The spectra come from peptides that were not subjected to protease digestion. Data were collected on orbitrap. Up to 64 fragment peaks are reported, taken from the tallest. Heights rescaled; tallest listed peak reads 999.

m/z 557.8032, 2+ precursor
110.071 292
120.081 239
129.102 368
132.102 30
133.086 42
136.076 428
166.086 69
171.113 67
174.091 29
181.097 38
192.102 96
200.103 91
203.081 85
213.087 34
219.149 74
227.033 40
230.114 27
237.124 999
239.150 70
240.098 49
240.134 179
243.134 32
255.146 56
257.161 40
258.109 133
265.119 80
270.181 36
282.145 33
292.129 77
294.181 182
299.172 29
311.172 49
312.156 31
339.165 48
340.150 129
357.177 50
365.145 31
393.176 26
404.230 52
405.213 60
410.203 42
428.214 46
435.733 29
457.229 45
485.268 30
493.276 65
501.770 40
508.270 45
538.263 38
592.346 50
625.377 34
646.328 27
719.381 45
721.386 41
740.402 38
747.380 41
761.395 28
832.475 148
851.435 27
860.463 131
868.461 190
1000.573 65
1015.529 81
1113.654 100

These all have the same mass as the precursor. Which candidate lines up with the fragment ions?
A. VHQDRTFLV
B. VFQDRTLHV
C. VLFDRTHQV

Answer: B
Matches (b and y ions) = 2 for A, 9 for B and 2 for C.

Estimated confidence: 99%
Peak annotations:
- imm(H), 110.071
- imm(F), 120.081
- a2, 219.149
- y2, 255.146
- y8^2, 508.270
- y5, 625.377
- b5, 646.328
- a6, 719.381
- y6, 740.402
- b6, 747.380
- y7-NH3, 851.435
- b7, 860.463
- y7, 868.461
- y8, 1015.529
Looks chimeric with: TYQEVAQKF/2 at m/z 557.28, with y1 166.086, b2 265.119, y2 294.181, b3 393.176, y4 493.276, y5 592.346, y6 721.386